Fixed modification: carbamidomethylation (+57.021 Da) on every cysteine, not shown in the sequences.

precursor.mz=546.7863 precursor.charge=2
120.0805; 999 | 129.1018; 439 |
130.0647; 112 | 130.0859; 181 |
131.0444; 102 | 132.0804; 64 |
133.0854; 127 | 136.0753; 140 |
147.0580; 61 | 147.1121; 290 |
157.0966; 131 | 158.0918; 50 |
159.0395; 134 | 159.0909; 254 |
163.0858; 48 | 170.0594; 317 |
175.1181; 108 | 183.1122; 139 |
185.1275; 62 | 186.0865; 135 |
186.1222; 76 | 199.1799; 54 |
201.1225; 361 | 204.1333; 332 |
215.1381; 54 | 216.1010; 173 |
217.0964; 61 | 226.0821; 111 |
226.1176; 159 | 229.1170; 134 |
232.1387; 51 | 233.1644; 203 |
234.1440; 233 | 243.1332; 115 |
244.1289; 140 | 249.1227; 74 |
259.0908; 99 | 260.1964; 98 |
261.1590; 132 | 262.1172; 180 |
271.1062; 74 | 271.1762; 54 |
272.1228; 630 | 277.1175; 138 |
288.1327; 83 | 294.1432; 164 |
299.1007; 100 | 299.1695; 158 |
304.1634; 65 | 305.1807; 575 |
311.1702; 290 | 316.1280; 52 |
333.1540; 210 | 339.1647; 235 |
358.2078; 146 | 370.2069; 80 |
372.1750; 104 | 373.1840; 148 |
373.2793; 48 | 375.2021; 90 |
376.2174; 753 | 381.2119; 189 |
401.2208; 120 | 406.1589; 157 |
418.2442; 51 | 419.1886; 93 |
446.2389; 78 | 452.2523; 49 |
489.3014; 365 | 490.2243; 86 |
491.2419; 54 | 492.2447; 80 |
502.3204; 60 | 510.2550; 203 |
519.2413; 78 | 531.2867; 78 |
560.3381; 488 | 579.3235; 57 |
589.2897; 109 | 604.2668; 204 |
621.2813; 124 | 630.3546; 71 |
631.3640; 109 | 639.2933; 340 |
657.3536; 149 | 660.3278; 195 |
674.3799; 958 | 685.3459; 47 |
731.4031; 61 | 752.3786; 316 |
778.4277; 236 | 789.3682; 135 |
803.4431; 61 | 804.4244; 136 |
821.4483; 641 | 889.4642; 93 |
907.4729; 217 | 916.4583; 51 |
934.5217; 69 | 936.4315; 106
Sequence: (carb)-DLFNAIATGK [confident, 99%]
Modifications: carbamylation on the N-terminus
Chemical formula: C48H77N13O16
Intensity explained: 53%
Bond coverage: 9 of 9
Protein's organism: Homo sapiens
Order not fixed by the main ion series: none
Ions assigned: imm. F = 120.0805, y(1)-18 = 129.1018, y(1)-17 = 130.0859, a(1) = 131.0444, y(1) = 147.1121, internal-NA-28 = 158.0918, b(1) = 159.0395, internal-AI = 185.1275, internal-NA = 186.0865, y(2)-18 = 186.1222, y(2) = 204.1333, internal-LF-28 = 233.1644, a(2) = 244.1289, internal-LF = 261.1590, internal-FN = 262.1172, b(2) = 272.1228, internal-NAI = 299.1695, y(3) = 305.1807, internal-FNA = 333.1540, y(4)-18 = 358.2078, internal-NAIA = 370.2069, internal-LFN = 375.2021, y(4) = 376.2174, b(3) = 419.1886, internal-LFNA = 446.2389, y(5) = 489.3014, y(6) = 560.3381, b(5) = 604.2668, y(7)-17 = 657.3536, y(7) = 674.3799, y(8)-18 = 803.4431, y(8)-17 = 804.4244, y(8) = 821.4483

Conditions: Material from Homo sapiens was analysed. Sample details: run type: fraction series; strain: HEK293; material: cells; dose: 1 mg peptide; fraction: 01. For digestion, trypsin was used. The method of fragmentation was HCD.